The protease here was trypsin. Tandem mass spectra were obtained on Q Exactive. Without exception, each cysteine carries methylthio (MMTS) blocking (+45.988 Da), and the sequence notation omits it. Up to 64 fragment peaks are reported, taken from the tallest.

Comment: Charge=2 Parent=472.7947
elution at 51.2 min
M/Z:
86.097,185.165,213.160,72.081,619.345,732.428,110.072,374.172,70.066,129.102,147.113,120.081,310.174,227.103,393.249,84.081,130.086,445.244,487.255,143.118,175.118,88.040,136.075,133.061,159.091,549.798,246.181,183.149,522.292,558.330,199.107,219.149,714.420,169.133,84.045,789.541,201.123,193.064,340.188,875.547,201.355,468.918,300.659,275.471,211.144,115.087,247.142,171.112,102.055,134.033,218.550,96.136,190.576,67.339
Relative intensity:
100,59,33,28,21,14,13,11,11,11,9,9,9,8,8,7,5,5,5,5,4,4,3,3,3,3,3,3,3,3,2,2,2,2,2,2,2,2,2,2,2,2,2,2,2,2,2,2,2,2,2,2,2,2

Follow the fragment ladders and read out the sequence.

Charge 2+ and m/z 472.7947 put the neutral mass of the precursor at 943.575 Da.

Beginning at water plus a proton (19.018), read the y ions from the C-terminus:
y1 147.113: +128.095 = K
y2 246.181: +99.068 = V
y3 393.249: +147.068 = F
y4 522.292: +129.043 = E
y5 619.345: +97.053 = P
y6 732.428: +113.083 = L/I
End of the y ladder to MH+: 212.15 = tentatively L/I + V, order unknown

What the steps support is [gap 212.15]LPEFVK; they leave the rest open. L = Leu or Ile.

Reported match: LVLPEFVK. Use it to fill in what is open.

Gap 212.15 -> LV (212.152)
Peptide mass: 943.574 Da (calculated).

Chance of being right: 0.99
Fragment matches: 70.066 = P immonium; 72.081 = V immonium; 84.045 = E-H2O immonium; 84.081 = K-NH3 immonium; 86.097 = L/I immonium; 102.055 = E immonium; 120.081 = F immonium; 129.102 = y1-H2O; 130.086 = y1-NH3; 147.113 = y1; 183.149 = internal-LP-CO; 185.165 = a2; 199.107 = internal-PE-CO; 211.144 = internal-LP; 213.160 = b2; 219.149 = internal-FV-CO; 227.103 = internal-PE; 246.181 = y2; 247.142 = internal-FV; 310.174 = y5++; 340.188 = internal-LPE; 374.172 = internal-PEF; 393.249 = y3; 487.255 = internal-LPEF; 522.292 = y4; 619.345 = y5; 714.420 = y6-H2O; 732.428 = y6